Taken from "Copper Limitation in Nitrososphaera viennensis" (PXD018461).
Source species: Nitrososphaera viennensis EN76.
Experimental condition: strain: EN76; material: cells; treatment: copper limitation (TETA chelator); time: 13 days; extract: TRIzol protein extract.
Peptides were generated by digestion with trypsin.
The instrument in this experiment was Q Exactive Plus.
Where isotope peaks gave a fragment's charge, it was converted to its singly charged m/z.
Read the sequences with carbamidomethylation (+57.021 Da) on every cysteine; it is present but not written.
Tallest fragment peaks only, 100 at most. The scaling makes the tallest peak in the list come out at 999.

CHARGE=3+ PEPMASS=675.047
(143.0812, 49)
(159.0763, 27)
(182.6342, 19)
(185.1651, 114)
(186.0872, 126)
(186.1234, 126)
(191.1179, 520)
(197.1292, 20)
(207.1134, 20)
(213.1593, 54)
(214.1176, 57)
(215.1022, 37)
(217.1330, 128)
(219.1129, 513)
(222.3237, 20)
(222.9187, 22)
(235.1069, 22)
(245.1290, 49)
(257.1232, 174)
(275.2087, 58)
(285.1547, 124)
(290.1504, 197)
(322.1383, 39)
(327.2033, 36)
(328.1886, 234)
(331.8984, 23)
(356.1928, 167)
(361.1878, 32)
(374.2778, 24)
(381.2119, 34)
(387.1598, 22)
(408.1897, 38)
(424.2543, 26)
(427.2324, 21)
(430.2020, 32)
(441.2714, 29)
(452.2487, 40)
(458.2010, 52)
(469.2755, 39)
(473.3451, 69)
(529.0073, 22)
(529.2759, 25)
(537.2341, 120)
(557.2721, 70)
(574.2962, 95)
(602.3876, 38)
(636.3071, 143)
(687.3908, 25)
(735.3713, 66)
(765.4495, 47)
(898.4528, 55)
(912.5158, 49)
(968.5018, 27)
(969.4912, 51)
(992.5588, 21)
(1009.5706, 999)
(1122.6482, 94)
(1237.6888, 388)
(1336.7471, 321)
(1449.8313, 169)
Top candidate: FAAANVLVDLPFYEVVKK
Certainty: confident
Modified residues: none
Monoisotopic mass: 2022.1190 Da
Explained intensity: 90%
Bond coverage: 14 of 17
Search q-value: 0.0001
From protein: Uncharacterized protein (NVIE_006130, A0A060HML3)
Residues: 54-71
Species: Nitrososphaera viennensis
Fragment matches:
  275.2087 y2
  374.2778 y3
  473.3451 y4
  602.3876 y5
  765.4495 y6
  912.5158 y7
  1009.5706 y8
  1122.6482 y9
  1237.6888 y10
  1336.7471 y11
  1449.8313 y12
  219.1129 b2
  290.1504 b3
  361.1878 b4
  574.2962 b6
  687.3908 b7
  992.5588 y8-NH3
  458.2010 b5-NH3
  557.2721 b6-NH3
  191.1179 a2
  143.0812 int(AA)
  185.1651 int(VL-CO)
  186.0872 int(AN)
  186.1234 int(NV-CO)
  213.1593 int(VL)
  214.1176 int(NV)
  215.1022 int(VD)
  217.1330 int(PF-CO)
  245.1290 int(PF)
  257.1232 int(AAN)
  285.1547 int(ANV)
  327.2033 int(NVL)
  328.1886 int(LVD)
  356.1928 int(AANV)
  408.1897 int(PFY)
  441.2714 int(LVDL)
  537.2341 int(PFYE)
  636.3071 int(PFYEV)
  735.3713 int(PFYEVV)